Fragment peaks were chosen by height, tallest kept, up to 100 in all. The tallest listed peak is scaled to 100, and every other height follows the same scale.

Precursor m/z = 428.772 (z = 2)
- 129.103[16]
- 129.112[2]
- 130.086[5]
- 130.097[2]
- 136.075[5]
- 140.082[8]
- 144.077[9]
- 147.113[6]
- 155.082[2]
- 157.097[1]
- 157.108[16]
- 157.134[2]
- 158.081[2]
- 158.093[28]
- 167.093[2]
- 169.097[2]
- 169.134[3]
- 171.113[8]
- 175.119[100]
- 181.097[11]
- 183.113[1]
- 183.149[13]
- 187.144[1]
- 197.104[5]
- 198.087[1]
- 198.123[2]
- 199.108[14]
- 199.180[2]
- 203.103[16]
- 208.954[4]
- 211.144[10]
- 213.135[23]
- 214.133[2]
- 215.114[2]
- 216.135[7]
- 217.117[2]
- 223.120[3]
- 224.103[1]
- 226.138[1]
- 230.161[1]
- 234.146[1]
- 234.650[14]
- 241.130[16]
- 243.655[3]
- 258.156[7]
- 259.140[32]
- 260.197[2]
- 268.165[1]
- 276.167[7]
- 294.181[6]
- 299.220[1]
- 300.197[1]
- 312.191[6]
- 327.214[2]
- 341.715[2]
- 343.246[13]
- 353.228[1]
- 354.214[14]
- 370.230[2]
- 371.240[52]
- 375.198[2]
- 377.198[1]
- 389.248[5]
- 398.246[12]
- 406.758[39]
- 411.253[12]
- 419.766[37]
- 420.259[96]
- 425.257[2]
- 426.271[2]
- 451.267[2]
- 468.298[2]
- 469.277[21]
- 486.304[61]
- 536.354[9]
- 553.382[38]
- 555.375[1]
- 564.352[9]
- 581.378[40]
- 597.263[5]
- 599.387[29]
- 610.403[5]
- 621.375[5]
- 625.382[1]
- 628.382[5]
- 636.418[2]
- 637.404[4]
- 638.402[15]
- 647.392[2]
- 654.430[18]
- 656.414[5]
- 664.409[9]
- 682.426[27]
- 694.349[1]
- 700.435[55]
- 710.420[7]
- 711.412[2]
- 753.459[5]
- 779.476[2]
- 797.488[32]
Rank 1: RTLPLTR 70% / RTPLLTR 5%
Two adjacent residues could be the other way round.
Peak identities, assuming the first:
- 129.11: a1
- 157.11: y1-18
- 158.09: y1-17
- 175.12: y1
- 183.15: int LP-28
- 211.14: int LP
- 226.14: b4-17^2
- 230.16: a2
- 234.65: b4^2
- 241.13: b2-17
- 243.66: y4^2
- 258.16: b2
- 259.14: y2-17
- 276.17: y2
- 294.18: int TLP-18
- 300.20: y5^2
- 312.19: int TLP
- 341.72: b6^2
- 343.25: a3
- 353.23: b3-18
- 354.21: b3-17
- 371.24: b3
- 389.25: y3
- 419.77: prec-18^2
- 420.26: prec-17^2
- 451.27: b4-17
- 468.30: b4
- 469.28: y4-17
- 486.30: y4
- 553.38: a5
- 564.35: b5-17
- 581.38: b5
- 599.39: y5
- 654.43: a6
- 664.41: b6-18
- 682.43: b6
- 700.44: y6

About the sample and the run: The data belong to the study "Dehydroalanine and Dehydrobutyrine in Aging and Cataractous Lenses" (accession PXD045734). The sample originates from Homo sapiens. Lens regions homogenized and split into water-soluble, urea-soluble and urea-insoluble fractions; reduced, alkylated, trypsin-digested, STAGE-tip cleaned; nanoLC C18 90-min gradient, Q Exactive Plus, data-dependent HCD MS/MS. Conditions of this sample: material: lens fiber cells; extract: urea-insoluble fraction. Protease used: trypsin. Precursor fragmentation: HCD.